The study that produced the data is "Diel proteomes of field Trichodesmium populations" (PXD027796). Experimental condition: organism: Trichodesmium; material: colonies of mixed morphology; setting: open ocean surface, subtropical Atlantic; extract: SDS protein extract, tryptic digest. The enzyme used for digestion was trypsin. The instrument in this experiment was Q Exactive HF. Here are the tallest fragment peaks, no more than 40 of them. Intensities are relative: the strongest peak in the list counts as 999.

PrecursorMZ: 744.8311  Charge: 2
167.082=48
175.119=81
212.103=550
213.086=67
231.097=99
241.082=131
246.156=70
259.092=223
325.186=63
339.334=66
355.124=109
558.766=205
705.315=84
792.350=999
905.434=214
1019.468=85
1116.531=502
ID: EENPNISSEENAR, very high, 99%
Calculated monoisotopic mass: 1487.6488 Da
Precursor mass error: -0.8 ppm
Share of listed intensity explained: 95%
Bonds covered: 8 of 12
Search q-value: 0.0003
Order not fixed by the main ion series: S8-N11
Peak annotations: 175.119 y1+ | 212.103 int. NP | 231.097 a2+ | 241.082 b2-H2O+ | 246.156 y2+ | 259.092 b2+ | 325.186 int. PNI | 355.124 b3-H2O+ | 558.766 y10++ | 705.315 y6+ | 792.350 y7+ | 905.434 y8+ | 1019.468 y9+ | 1116.531 y10+